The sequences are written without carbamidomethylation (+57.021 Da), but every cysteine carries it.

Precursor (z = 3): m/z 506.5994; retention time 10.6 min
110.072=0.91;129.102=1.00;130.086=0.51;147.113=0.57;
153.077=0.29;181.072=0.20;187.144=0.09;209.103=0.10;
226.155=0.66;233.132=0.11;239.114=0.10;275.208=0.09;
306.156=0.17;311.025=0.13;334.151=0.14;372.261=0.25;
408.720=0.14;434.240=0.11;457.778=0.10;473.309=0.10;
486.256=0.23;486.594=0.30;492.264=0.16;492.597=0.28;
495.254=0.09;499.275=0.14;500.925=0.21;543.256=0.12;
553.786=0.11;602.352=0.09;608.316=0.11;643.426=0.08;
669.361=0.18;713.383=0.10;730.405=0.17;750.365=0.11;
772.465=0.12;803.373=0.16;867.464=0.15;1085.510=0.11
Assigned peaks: 147.113 is y1 +K | 275.208 is y2 +K | 372.261 is y3 +P | 473.309 is y4 +T | 602.352 is y5 +E | 730.405 is y6 +Q | 867.464 is y7 +H | 434.240 is y7(2+) | 669.361 is y11(2+) | 181.072 is b1 +[Carbamyl]-H | 129.102 is y1-H2O | 130.086 is y1-NH3 | 713.383 is y6-NH3 | 553.786 is y9-NH3(2+) | 153.077 is a1 | 500.925 is parent-NH3(3+) | 226.155 is internal PK | 110.072 is immonium H
Peptide: [Carbamyl]-HTLQQHQETPKK, probability 99%
Modifications: carbamylation on the N-terminus; Molecular formula: C64H104N22O21; Error: +1.1 ppm; Explained intensity: 65%; Bonds covered: 8 of 11; Protein's organism: Homo sapiens; Precursor neutral mass: 1516.776 Da; Residues the ladder does not order: T2-Q5

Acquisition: The biological material was derived from Homo sapiens. Conditions of this sample: strain: U2OS; treatment: hydroxyurea; time: 24 h; extract: His10-SUMO-2 conjugate purification (denaturing). The peptides result from digestion with trypsin. The technique used to fragment the peptides was HCD.